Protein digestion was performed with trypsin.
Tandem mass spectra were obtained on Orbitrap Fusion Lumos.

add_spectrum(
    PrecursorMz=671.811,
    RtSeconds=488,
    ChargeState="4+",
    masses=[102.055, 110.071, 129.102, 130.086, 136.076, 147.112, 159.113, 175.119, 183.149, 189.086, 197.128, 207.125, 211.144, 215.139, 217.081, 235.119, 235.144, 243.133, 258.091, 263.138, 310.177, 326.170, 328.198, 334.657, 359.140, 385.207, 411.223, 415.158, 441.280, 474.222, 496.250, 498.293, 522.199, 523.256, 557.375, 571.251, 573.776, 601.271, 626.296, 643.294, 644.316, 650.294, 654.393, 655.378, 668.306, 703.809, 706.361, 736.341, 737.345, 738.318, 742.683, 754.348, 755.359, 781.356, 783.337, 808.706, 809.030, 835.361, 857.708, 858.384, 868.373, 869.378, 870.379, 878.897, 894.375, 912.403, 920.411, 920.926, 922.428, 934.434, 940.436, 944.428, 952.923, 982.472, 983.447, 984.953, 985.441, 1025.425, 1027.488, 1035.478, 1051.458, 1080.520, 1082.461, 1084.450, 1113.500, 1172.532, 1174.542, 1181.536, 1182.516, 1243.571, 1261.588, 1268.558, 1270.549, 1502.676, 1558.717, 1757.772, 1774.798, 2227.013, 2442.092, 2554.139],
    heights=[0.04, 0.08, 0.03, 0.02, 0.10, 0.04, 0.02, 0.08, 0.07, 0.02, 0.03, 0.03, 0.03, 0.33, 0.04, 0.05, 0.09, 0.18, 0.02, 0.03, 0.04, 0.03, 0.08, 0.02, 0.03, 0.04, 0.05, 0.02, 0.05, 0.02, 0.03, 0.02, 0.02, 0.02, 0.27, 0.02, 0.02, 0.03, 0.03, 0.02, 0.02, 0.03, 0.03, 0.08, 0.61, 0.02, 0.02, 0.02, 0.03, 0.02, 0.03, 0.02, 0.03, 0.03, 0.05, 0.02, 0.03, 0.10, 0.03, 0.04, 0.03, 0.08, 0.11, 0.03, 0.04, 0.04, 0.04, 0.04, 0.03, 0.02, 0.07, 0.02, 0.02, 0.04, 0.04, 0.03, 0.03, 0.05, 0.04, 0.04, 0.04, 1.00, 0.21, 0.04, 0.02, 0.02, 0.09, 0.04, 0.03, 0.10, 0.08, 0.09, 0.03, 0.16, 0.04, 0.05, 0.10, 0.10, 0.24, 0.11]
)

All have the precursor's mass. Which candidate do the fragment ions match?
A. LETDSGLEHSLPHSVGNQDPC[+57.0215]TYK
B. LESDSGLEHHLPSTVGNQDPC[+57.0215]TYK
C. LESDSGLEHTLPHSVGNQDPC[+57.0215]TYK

A: LETDSGLEHSLPHSVGNQDPC[+57.0215]TYK. For the b and y ions, the match counts are 19 for A, 13 for B and 15 for C.

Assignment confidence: 99%
Marked peaks: 102.055 (E immonium), 110.071 (H immonium), 129.102 (y1-H2O), 130.086 (y1-NH3), 136.076 (Y immonium), 147.112 (y1), 183.149 (int LP-CO), 189.086 (int TD-CO), 207.125 (int PH-CO), 211.144 (int LP), 215.139 (a2), 217.081 (int TD), 235.119 (int PH), 243.133 (b2), 258.091 (int PC[+57.0215]), 310.177 (y2), 326.170 (b3-H2O), 334.657 (y5++), 359.140 (int PC[+57.0215]T), 411.223 (y3), 415.158 (int GNQD), 522.199 (int PC[+57.0215]TY), 571.251 (y4), 650.294 (y5-H2O), 668.306 (y5), 742.683 (y20+++), 783.337 (y6), 857.708 (y23+++), 878.897 (b17-NH3++), 894.375 (y7-NH3), 920.411 (y16++), 984.953 (y17++), 1025.425 (y8), 1051.458 (b10-H2O), 1082.461 (y9), 1113.500 (y20++), 1181.536 (y10), 1261.588 (b12-H2O), 1268.558 (y11), 1502.676 (y13), 2442.092 (y22), 2554.139 (y23-NH3)